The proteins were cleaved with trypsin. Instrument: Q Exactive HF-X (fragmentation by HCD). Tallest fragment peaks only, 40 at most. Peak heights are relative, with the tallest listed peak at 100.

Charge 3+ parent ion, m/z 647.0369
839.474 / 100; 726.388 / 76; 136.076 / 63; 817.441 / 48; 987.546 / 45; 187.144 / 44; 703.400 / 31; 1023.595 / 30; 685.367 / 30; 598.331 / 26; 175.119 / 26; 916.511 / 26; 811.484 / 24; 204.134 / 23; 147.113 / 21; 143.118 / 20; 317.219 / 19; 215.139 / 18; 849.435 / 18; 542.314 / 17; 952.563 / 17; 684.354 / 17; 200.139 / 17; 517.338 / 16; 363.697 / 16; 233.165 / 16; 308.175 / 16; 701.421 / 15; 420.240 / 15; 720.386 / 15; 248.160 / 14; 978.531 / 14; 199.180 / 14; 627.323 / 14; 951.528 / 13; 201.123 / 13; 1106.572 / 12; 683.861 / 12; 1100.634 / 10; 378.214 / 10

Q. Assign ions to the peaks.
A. {"147.113": "y1 +K", "204.134": "y2 +G", "317.219": "y3 +L", "517.338": "y5 +SL", "703.400": "y7 +GE", "817.441": "y8 +N", "916.511": "y9 +V", "987.546": "y10 +A", "1100.634": "y11 +I", "598.331": "b5", "726.388": "b6 +Q", "363.697": "b6 2+", "839.474": "b7 +L", "420.240": "b7 2+", "952.563": "b8 +I", "1023.595": "b9 +A", "720.386": "y14-NH3 2+", "811.484": "a7", "201.123": "int SL"}

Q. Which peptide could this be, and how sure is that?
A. LRVNDQLIAVNGESLLGK, probability 99%

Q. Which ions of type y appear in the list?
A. y1, y2, y3, y5, y7, y8, y9, y10 and y11.